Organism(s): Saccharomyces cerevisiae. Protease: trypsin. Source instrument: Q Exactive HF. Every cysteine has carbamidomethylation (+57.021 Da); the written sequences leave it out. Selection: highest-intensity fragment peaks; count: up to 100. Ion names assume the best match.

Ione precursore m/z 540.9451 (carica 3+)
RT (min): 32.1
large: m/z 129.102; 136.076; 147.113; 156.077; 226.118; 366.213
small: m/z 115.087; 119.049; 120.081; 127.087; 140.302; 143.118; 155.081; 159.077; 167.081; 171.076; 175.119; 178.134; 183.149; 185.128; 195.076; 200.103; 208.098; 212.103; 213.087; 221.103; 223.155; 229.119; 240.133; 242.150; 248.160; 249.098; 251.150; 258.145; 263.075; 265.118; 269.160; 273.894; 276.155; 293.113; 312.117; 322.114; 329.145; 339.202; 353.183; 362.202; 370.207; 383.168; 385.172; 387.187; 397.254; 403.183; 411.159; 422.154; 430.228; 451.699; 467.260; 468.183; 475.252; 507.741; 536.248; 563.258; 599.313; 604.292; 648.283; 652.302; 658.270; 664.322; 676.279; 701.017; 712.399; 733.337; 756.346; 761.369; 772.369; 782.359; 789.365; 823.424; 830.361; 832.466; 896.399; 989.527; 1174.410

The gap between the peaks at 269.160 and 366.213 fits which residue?
Gap: 97.053 | Match: proline (P) | Residue mass: 97.053

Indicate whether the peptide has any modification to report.
No modifications to list.

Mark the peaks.
156.077 (y1 +H) | 269.160 (y2 +I) | 366.213 (y3 +P) | 832.466 (y7) | 185.128 (b2 +LA) | 387.187 (b4 +SD) | 652.302 (b6 +HQ) | 789.365 (b7 +H) | 507.741 (b9++ +PQ) | 251.150 (y2-H2O) | 761.369 (a7) | 339.202 (int(PQL)) | 370.207 (int(QLQ)) | 403.183 (int(HQH)) | 411.159 (int(ASDH)) | 467.260 (int(PQLQ)) | 468.183 (int(SDHQ))

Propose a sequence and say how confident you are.
LASDHQHPQLQPIH, probability 0.99

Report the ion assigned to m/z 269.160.
Peak m/z 269.160 -> y2: the last 2 residues (IH), charge 1+.

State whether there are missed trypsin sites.
None.